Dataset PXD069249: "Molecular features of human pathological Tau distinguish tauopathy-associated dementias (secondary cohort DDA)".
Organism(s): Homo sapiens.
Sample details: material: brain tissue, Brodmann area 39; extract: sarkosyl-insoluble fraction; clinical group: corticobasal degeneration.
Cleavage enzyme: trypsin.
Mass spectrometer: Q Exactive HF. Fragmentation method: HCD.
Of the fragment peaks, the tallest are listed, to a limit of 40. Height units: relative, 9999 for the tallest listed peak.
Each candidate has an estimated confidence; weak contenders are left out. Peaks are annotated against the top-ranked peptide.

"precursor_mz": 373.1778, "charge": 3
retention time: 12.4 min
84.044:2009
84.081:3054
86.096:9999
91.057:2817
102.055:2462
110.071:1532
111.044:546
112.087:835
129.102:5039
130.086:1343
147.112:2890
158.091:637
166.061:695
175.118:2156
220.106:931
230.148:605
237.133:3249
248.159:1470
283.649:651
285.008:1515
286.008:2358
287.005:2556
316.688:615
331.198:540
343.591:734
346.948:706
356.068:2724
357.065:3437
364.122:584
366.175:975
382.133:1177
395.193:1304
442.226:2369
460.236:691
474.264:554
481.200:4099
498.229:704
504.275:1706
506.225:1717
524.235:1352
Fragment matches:
y1 +K	147.112
y2 +T	248.159
y3 +M[Oxidation]	395.193
y4 +E	524.235
b2 +VH	237.133
b3 +E	366.175
b4 +D	481.200
y1-H2O	129.102
y1-NH3	130.086
y2-H2O	230.148
y3-CH4SO	331.198
y4-CH4SO	460.236
y4-H2O	506.225
int HED-H2O	364.122
int HED	382.133
imm(E-H2O)	84.044
imm(K-NH3)	84.081
imm(L/I)	86.096
imm(E)	102.055
imm(H)	110.071
Candidate: VHEDIEM[Oxidation]TK (very strong)
Calculated monoisotopic mass: 1116.5121 Da
Matched intensity: 61%
Cleavages seen: 7 of 8
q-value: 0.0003
From protein: Excitatory amino acid transporter 2 (SLC1A2, P43004)
Species: Homo sapiens
Observed mass: 1116.512 Da